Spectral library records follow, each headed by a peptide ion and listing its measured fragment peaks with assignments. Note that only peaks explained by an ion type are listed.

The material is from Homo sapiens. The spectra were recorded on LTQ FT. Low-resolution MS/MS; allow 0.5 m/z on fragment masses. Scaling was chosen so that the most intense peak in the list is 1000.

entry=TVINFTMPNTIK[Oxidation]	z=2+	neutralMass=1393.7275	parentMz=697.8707
mass/charge           Relative intensity    Annotation
314.09                68                    b3
491.26                100                   y4
547.36                86                    a5
558.23                121                   b5-17
597.75                955                   y10^2
688.59                1000                  precursor-18^2
820.45                759                   y7
821.45                80                    y7 13C
967.50                365                   y8
1081.52               556                   y9
1082.67               127                   y9 13C
1194.62               260                   y10
END
Confidence: confident

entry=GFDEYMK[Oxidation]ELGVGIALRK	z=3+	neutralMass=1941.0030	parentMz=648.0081
mass/charge           Relative intensity    Annotation
407.20                177                   y8^2
416.27                216                   y3
464.02                376                   y9^2
487.30                725                   y4
488.45                125                   y4 13C
580.35                590                   y15^3
657.49                1000                  y6
658.49                395                   y6 13C
747.50                333                   y13^2
813.47                660                   y8
814.56                180                   y8 13C
869.46                496                   y15^2
898.53                435                   b16^2
1016.31               173                   b8
1017.38               121                   b8 13C
1186.42               320                   b10
1187.38               129                   b10 13C
END
Confidence: confident

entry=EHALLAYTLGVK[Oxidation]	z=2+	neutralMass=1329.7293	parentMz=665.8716
mass/charge           Relative intensity    Annotation
249.18                39                    b2-18
338.12                29                    b3
433.18                45                    b4-18
451.23                28                    b4
546.18                102                   b5-18
564.27                41                    b5
601.44                85                    y11^2
617.35                45                    b6-18
635.33                42                    b6
656.97                1000                  precursor-18^2
767.48                112                   y7
880.50                80                    y8
993.52                44                    y9
1064.57               69                    y10
END
Confidence: confident